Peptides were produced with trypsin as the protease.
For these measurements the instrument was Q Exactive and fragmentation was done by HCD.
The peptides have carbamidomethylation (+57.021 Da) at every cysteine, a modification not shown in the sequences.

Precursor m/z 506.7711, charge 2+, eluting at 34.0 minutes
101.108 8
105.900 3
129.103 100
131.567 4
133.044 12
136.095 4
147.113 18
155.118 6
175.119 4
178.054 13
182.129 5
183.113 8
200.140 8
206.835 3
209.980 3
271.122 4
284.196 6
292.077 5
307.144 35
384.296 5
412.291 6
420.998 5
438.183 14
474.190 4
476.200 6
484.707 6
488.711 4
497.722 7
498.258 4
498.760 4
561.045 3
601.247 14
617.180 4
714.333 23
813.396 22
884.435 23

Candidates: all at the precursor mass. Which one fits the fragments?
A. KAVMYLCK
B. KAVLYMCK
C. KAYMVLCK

Option B: KAVLYMCK.

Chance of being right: 0.99
What each peak is: 101.108 -> a1, 129.103 -> y1-H2O, 133.044 -> immonium C(cam), 147.113 -> y1, 182.129 -> b2-H2O, 183.113 -> b2-NH3, 200.140 -> b2, 284.196 -> int. AVL, 292.077 -> int. MC, 307.144 -> y2, 384.296 -> a4, 412.291 -> b4, 438.183 -> y3, 498.258 -> p-NH3²⁺, 498.760 -> p-NH3²⁺ M+1, 601.247 -> y4, 714.333 -> y5, 813.396 -> y6, 884.435 -> y7